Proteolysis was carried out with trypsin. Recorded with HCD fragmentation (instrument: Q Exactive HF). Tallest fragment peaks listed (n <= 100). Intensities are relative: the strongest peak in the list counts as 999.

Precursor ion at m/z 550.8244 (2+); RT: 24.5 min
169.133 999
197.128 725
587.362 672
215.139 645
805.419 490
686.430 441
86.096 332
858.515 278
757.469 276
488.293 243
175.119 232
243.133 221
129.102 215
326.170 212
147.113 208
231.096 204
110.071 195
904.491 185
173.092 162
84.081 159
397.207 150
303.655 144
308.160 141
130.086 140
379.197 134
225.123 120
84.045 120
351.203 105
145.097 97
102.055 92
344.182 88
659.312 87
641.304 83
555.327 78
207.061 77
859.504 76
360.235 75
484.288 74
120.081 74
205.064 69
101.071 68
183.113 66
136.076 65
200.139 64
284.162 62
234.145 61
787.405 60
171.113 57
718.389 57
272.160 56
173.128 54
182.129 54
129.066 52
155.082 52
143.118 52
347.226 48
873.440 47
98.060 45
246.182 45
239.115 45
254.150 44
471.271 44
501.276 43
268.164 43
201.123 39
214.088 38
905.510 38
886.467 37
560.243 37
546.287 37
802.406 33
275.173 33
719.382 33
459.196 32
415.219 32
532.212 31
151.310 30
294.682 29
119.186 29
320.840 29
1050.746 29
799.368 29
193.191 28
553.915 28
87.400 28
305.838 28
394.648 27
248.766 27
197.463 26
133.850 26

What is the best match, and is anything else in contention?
{"ELTAVVQK(cam)R": "90%"}

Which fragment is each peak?
84.05 E-H2O immonium | 86.10 L/I immonium | 101.07 Q immonium | 102.06 a1 | 175.12 y1 | 215.14 a2 | 225.12 b2-H2O | 243.13 b2 | 254.15 internal TAV-H2O | 272.16 internal TAV | 326.17 b3-H2O | 344.18 b3 | 360.24 y2 | 397.21 b4-H2O | 415.22 b4 | 471.27 y3-NH3 | 488.29 y3 | 587.36 y4 | 686.43 y5 | 757.47 y6 | 858.52 y7

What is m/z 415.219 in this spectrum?
The signal at m/z 415.219 is annotated b4: the first 4 residues (ELTA), charge 1+.

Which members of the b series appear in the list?
b2, b3 and b4.

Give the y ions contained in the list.
y1, y2, y3, y4, y5, y6 and y7.

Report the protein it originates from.
Small ribosomal subunit protein uS3 (RPS3, P23396, Homo sapiens), residues 68 to 76.